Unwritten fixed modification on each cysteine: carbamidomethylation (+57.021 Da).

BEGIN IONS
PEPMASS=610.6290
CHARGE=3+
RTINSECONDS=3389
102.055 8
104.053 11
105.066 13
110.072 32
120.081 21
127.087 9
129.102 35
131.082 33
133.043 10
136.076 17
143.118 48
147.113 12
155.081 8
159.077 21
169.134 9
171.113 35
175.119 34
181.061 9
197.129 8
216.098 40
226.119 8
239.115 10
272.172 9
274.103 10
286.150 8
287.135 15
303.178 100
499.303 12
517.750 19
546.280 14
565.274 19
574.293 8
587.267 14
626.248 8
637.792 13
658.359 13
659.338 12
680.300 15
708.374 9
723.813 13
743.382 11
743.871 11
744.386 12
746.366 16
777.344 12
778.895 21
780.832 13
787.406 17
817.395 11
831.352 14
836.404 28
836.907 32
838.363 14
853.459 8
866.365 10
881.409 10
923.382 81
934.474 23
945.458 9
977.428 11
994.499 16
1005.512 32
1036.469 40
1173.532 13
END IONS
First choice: TGDAGRVPVCASCGGPIR
Certainty: almost certain, 99%
Modifications: only the fixed ones
Elemental formula: C73H124N26O25S2
Explained intensity: 25%
Bonds covered: 10 of 17
Protein match: PDZ and LIM domain protein Zasp (DPMN_030916, A0A9D4RGT9)
Observed mass: 1828.865 Da
Stretches of unproven order: T1-G2, G5-V7, P8-V9, G14-I17
Peak annotations:
131.08 a2
133.04 imm C(cam)
159.08 b2
175.12 y1
274.10 b3
499.30 y5
587.27 y11++
659.34 y6
743.38 y14++
746.37 y7
778.90 y15++
817.40 y8
836.40 y16++
836.91 y16++ M+1
853.46 b9
977.43 y9
1173.53 y11

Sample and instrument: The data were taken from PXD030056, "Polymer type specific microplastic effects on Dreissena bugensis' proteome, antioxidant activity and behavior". Species of origin: Dreissena rostriformis bugensis. Recorded for this sample: material: digestive gland. Digestion enzyme: trypsin. Data were collected on Q Exactive HF-X.